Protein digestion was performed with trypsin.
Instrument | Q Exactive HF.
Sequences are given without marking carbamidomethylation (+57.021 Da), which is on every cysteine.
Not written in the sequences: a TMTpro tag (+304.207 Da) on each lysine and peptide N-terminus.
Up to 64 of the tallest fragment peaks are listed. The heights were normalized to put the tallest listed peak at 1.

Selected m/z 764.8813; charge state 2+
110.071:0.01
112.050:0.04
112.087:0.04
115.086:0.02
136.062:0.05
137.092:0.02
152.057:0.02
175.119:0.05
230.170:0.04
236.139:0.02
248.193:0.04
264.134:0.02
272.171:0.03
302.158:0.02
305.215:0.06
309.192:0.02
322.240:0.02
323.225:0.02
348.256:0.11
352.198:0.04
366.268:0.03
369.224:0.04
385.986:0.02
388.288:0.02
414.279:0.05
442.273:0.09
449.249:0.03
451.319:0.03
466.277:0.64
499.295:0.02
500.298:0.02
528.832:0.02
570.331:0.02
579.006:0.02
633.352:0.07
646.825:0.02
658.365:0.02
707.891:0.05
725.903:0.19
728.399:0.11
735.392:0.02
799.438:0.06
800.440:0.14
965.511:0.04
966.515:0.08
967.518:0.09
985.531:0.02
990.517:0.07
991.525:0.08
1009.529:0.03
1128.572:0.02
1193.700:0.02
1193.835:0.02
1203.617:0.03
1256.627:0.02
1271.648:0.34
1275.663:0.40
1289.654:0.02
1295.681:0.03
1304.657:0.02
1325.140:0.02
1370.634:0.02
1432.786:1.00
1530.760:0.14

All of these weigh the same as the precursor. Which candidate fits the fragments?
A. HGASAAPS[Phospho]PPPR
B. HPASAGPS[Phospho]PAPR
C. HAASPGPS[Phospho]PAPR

A, which is HGASAAPS[Phospho]PPPR.

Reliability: confident, 99%
Ions assigned: y1 at 175.12; y2 at 272.17; y3 at 369.22; y4 at 466.28; b1 at 442.27; b2 at 499.30; b3 at 570.33; b5 at 728.40; b6 at 799.44; y3-NH3 at 352.20; y4-NH3 at 449.25; b8-H3PO4 at 965.51; a1 at 414.28; Imm-H at 110.07; Imm-R-NH3 at 112.09; tag ion at 305.22